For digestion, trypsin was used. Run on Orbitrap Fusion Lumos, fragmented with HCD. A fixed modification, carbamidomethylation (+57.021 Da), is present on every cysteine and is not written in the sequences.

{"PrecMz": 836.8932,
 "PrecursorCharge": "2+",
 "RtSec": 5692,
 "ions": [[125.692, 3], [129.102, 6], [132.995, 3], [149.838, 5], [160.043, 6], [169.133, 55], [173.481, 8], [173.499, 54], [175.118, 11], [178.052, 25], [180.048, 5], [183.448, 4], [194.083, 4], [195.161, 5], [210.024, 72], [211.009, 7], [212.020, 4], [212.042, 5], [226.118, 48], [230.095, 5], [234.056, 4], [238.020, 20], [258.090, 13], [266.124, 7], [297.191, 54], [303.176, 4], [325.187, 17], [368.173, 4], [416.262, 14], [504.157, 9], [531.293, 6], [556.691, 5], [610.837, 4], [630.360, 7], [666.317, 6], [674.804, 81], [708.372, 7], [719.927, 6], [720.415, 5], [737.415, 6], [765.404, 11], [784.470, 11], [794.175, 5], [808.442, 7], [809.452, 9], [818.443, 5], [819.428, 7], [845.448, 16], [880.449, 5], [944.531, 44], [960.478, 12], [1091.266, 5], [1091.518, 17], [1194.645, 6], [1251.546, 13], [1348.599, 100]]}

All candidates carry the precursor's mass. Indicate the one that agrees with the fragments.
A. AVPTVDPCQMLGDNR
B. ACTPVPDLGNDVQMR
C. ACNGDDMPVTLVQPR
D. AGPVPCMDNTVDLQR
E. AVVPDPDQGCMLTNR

Choice D (AGPVPCMDNTVDLQR). Number of matched b and y ions: 1 for A, 1 for B, 1 for C, 13 for D and 1 for E.

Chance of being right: 99%
Peaks accounted for:
mz,ion
1348.60,y11+
674.80,y11++
297.19,a4+
226.12,b3+
1091.52,y9+
325.19,b4+
845.45,y7+
416.26,y3+
1251.55,y10+
960.48,y8+
175.12,y1+
504.16,int. PCMD
630.36,y5+
531.29,y4+
303.18,y2+